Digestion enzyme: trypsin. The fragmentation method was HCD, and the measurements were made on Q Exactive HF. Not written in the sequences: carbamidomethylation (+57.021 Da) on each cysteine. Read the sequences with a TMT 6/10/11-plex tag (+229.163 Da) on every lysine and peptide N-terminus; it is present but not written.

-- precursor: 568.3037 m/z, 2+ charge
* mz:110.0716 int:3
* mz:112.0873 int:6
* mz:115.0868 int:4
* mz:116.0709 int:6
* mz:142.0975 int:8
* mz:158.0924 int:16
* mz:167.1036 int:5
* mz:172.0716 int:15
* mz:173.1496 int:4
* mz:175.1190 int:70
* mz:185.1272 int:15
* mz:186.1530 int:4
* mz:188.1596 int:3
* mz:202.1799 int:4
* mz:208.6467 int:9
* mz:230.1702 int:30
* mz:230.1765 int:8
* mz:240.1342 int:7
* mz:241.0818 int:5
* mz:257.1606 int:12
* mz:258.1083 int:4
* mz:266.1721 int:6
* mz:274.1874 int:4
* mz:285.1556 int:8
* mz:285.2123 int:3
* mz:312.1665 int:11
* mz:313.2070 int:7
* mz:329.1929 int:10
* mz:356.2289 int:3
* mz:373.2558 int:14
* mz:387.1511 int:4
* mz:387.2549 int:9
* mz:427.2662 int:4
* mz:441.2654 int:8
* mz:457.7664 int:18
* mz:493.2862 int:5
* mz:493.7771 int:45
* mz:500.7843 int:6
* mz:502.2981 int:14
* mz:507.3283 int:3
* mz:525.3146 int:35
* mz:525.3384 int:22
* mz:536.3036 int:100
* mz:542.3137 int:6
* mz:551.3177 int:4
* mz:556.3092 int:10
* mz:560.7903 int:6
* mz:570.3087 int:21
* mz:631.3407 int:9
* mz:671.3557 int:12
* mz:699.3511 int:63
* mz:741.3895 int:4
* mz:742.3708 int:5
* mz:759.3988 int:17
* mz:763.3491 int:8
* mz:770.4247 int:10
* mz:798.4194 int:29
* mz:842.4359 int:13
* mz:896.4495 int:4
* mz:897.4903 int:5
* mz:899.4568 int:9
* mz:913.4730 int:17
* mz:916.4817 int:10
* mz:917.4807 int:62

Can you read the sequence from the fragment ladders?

The uncharged mass of the precursor at m/z 568.3037 (2+) is 1134.593 Da.

y series from the C-terminal end, starting value H2O + H+ (19.018):
y1 175.1190: +156.1012 = R
y2 274.1874: +99.0684 = V
y3 373.2558: +99.0684 = V
y4 502.2981: +129.0423 = E
y5 631.3407: +129.0426 = E
y6 759.3988: +128.0581 = Q
Last y -> MH+ (whole peptide): 376.20 = M(+15.99) with the terminal +229.16

Match = M[Oxidation]QEEVVR, mass (calc.) = 1134.591 Da.

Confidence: firm, 99%
Marked peaks: 175.1190 is y1, 274.1874 is y2, 373.2558 is y3, 502.2981 is y4, 631.3407 is y5, 759.3988 is y6, 763.3491 is b4, 158.0924 is y1-NH3, 257.1606 is y2-NH3, 356.2289 is y3-NH3, 741.3895 is y6-H2O, 742.3708 is y6-NH3, 441.2654 is b2-CH4SO, 570.3087 is b3-CH4SO, 699.3511 is b4-CH4SO, 798.4194 is b5-CH4SO, 897.4903 is b6-CH4SO, 536.3036 is p-CH4SO^2+, 112.0873 is imm(R-NH3), 230.1702 is intact tag